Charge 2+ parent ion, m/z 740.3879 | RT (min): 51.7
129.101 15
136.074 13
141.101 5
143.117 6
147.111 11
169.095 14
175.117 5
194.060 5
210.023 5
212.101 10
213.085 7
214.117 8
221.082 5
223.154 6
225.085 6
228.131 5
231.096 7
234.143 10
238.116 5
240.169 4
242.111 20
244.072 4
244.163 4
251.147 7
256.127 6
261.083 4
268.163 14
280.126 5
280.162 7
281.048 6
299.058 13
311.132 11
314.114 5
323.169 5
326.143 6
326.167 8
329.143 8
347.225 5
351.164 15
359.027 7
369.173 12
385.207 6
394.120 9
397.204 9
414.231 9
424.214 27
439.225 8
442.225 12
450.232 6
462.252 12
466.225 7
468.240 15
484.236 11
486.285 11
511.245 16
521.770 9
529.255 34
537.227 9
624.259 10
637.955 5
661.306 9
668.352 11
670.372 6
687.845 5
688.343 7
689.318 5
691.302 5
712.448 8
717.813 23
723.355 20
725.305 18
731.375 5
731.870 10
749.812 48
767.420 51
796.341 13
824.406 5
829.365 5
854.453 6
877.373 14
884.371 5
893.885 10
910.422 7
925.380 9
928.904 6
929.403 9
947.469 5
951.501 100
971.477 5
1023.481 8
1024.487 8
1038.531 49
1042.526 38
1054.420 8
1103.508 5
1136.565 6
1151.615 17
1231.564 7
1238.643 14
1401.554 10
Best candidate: (cam)-SPSLSPSPPSPLEK, probability 0.65
Fragment matches:
  951.501 y9
  767.420 y7
  1038.531 y10
  529.255 b5
  424.214 b4-H2O
  242.111 b2
  1151.615 y11
  511.245 b5-H2O
  129.101 y1-H2O
  1238.643 y12
  369.173 internal SPSP
  442.225 b4
  486.285 y4
  311.132 b3-H2O
  147.111 y1
  668.352 y13 2+
  731.870 prec-NH3 2+
  414.231 a4
  329.143 b3
  214.117 a2
  466.225 internal PSPPS
  670.372 y6
  854.453 y8
  731.375 prec-H2O 2+

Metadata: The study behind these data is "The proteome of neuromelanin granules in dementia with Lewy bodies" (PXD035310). Derived from Homo sapiens. Enzyme: trypsin. Acquisition: HCD on Orbitrap Fusion Lumos.